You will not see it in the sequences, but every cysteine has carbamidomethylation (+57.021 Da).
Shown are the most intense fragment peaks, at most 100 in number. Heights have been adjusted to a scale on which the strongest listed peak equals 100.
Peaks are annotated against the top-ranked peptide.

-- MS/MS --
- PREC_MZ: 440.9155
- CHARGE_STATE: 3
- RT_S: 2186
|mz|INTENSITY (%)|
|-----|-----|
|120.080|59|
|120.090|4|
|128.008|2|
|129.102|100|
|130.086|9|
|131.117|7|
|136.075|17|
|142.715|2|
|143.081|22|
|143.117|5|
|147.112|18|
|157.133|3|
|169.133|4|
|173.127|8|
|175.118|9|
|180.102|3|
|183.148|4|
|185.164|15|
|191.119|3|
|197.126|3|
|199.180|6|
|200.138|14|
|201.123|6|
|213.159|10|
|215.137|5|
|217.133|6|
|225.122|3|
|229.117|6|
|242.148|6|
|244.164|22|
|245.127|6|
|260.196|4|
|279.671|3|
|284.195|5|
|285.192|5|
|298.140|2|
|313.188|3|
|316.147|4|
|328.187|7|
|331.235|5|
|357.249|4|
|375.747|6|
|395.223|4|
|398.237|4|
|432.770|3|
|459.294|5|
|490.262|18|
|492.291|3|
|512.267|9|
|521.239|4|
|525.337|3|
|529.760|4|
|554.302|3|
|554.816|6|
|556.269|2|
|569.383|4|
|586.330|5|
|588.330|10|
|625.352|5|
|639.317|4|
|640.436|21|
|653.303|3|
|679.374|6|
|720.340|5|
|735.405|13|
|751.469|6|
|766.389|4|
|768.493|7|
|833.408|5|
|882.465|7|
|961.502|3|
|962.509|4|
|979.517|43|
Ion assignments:
m/z 147.112: y1
m/z 260.196: y2
m/z 331.235: y3
m/z 459.294: y4
m/z 588.330: y5
m/z 735.405: y6
m/z 882.465: y7
m/z 979.517: y8
m/z 490.262: y8²⁺
m/z 625.352: y11²⁺
m/z 143.081: b2
m/z 586.330: b6
m/z 129.102: y1-H2O
m/z 130.086: y1-NH3
m/z 961.502: y8-H2O
m/z 962.509: y8-NH3
m/z 313.188: QAL internal
m/z 521.239: PFFE internal
m/z 120.080: F immonium
Peptide call: AAAKPFFEQALK [0.99]
Formula: C63H97N15O16
Calculated mass: 1319.7238 Da
Error: +0.7 ppm
Matched intensity: 51%
Backbone bonds with an ion: 10 of 11
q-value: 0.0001
Protein match: TPR_REGION domain-containing protein (rmd-2, Q8MQB5)
Location: 345-356
Stretches of unproven order: A3-K4

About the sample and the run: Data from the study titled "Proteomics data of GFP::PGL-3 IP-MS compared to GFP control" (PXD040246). Sample source (organism): Caenorhabditis elegans. Proteolysis: trypsin. Setup: Orbitrap Exploris 480, HCD.